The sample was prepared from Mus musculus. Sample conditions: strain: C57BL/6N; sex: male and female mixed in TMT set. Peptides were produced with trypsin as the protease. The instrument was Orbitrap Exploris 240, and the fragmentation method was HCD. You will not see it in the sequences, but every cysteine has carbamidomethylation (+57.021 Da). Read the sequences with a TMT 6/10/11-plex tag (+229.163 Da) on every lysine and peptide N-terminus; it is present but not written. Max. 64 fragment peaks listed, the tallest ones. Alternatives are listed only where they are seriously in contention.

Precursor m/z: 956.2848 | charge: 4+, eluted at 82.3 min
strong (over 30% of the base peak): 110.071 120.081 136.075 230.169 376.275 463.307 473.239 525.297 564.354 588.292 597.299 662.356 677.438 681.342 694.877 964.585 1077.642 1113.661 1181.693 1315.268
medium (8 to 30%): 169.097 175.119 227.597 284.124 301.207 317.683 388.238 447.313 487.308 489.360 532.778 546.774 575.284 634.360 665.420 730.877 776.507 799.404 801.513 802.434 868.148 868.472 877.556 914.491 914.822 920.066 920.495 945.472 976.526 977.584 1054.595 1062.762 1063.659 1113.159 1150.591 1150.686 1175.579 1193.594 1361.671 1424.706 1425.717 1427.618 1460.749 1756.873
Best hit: ASHHPADFTPAVHASLDKFLASVSTVLTSK
ID confidence: 50%
Other possibilities: ASHHPADFTPAVHASLDKFIASVSTVLTSK, 50%
These differ only by I and L, which have the same mass.
Precursor neutral mass: 3821.110 Da
Matched peaks for the leading candidate:
m/z 662.356: b4+
m/z 110.071: imm H
m/z 376.275: y1+
m/z 230.169: whole tag
m/z 564.354: y3+
m/z 677.438: y4+
m/z 525.297: b3+
m/z 588.292: b9-H2O++
m/z 681.342: b11++
m/z 1315.268: y21++
m/z 473.239: b7++
m/z 964.585: y7+
m/z 1113.661: y17++ M+1
m/z 463.307: y2+
m/z 1181.693: y18++
m/z 597.299: b9++
m/z 120.081: imm F
m/z 1077.642: y16++
m/z 634.360: a4+
m/z 1113.159: y17++
m/z 730.877: b12++
m/z 546.774: b8++
m/z 169.097: internal-PA
m/z 776.507: y5+
m/z 1150.686: y9+
m/z 799.404: b13++
m/z 920.066: y13++
m/z 945.472: b7+
m/z 1175.579: b9-H2O+
m/z 877.556: y6+
m/z 977.584: y14++
m/z 388.238: b2+
m/z 1460.749: b12+
m/z 1361.671: b11+
m/z 920.495: b22+++
m/z 284.124: internal-PAD
m/z 1063.659: y8+
m/z 1193.594: b9+
m/z 301.207: b1+